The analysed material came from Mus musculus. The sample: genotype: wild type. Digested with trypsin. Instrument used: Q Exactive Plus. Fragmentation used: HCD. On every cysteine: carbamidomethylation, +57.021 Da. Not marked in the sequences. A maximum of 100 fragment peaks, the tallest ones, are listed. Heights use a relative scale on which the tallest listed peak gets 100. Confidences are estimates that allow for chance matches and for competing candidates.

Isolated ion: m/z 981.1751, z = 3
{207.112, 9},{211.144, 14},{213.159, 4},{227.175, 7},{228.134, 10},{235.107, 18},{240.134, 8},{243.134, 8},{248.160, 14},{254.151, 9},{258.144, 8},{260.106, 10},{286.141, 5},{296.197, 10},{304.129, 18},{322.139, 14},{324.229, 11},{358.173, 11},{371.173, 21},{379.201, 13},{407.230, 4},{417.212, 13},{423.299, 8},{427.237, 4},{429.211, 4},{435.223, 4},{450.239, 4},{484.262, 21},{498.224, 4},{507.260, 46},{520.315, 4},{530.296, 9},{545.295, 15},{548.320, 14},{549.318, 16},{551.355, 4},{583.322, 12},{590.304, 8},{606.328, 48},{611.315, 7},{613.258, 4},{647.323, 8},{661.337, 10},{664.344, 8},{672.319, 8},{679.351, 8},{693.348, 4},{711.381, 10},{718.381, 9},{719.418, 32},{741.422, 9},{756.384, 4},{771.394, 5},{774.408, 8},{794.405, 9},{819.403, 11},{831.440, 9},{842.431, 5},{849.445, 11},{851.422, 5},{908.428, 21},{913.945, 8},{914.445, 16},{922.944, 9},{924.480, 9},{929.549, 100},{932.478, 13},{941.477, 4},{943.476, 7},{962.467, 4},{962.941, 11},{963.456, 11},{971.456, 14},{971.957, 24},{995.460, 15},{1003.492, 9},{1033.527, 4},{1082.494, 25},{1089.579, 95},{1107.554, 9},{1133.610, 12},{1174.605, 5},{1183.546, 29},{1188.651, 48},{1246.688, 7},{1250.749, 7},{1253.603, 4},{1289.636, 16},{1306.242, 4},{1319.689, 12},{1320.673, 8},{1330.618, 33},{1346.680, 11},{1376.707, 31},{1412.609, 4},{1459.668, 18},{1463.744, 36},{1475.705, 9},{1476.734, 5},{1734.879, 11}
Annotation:
| m/z | ion |
|---|---|
| 248.160 | y2 +TK |
| 379.201 | y3 +M |
| 450.239 | y4 +A |
| 507.260 | y5 +G |
| 606.328 | y6 +V |
| 719.418 | y7 +I |
| 929.549 | y9 +PI |
| 1089.579 | y10 +C |
| 545.295 | y10^2 |
| 1188.651 | y11 +V |
| 1319.689 | y12 +M |
| 1376.707 | y13 +G |
| 1463.744 | y14 +S |
| 1734.879 | y17 +GTL |
| 235.107 | b2 +YA |
| 322.139 | b3 +S |
| 435.223 | b4 +I |
| 679.351 | b6 +LM |
| 849.445 | b8 +GI |
| 1107.554 | b11 +SNG |
| 304.129 | b3-H2O |
| 417.212 | b4-H2O |
| 530.296 | b5-H2O |
| 661.337 | b6-H2O |
| 831.440 | b8-H2O |
| 1346.680 | b14-H2O |
| 207.112 | a2 |
| 407.230 | a4 |
| 211.144 | PI internal |
| 213.159 | IV internal |
| 227.175 | IL internal |
| 228.134 | VGA internal |
| 240.134 | GIS-H2O internal |
| 258.144 | GIS internal |
| 260.106 | VC internal |
| 324.229 | PII internal |
| 358.173 | SNGV internal |
| 371.173 | CPI internal |
| 423.299 | PIIV internal |
| 484.262 | CPII internal |
| 551.355 | PIIVGA internal |
Candidates:
  YASILMGISNGVGTLSGMVCPIIVGAMTK via the M+1 peak | 0.90
Chemical formula: C128H218N32O38S4; Observed mass: 2940.503 Da (M+1 peak); Order taken from the database: Y1-A2, L5-M6, G7-I8, S9-G11, G13-L15, P21-I22, T28-K29